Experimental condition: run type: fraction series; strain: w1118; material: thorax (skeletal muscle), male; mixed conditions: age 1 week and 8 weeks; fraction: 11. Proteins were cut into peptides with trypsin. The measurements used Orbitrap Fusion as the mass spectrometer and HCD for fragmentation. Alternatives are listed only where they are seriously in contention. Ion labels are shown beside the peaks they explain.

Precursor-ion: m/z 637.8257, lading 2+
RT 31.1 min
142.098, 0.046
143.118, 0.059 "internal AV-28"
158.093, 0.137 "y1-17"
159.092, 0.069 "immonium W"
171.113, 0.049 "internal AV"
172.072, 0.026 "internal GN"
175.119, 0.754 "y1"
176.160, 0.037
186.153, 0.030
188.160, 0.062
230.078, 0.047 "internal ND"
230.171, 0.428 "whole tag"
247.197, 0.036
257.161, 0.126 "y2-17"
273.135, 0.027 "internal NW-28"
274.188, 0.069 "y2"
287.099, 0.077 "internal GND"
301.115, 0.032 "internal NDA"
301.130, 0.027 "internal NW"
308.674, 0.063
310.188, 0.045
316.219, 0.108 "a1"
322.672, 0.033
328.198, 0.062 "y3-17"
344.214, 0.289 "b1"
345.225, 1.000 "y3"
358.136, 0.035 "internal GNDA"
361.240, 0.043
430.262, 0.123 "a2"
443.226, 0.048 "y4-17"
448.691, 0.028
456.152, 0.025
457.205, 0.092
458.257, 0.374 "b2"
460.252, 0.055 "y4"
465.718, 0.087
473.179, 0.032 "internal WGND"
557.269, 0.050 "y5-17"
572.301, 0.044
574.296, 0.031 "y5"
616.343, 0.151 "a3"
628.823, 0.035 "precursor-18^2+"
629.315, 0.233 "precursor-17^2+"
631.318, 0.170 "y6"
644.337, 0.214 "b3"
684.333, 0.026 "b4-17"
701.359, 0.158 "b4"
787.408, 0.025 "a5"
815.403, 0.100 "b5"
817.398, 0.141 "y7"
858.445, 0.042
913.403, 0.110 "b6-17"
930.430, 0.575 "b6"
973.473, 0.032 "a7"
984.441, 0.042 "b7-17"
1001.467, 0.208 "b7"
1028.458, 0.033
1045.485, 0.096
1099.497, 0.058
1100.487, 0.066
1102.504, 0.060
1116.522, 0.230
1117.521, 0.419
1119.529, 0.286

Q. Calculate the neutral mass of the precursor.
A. From (m/z − 1.00728) × 2 we get 1273.637 Da.

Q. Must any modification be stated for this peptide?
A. Modified: yes (a TMT 6/10/11-plex tag on the N-terminus).

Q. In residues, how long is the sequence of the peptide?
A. 9 residues in total.

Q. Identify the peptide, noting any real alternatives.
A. [+229.1629]-NNWGNDAVR
Posterior probability: 0.99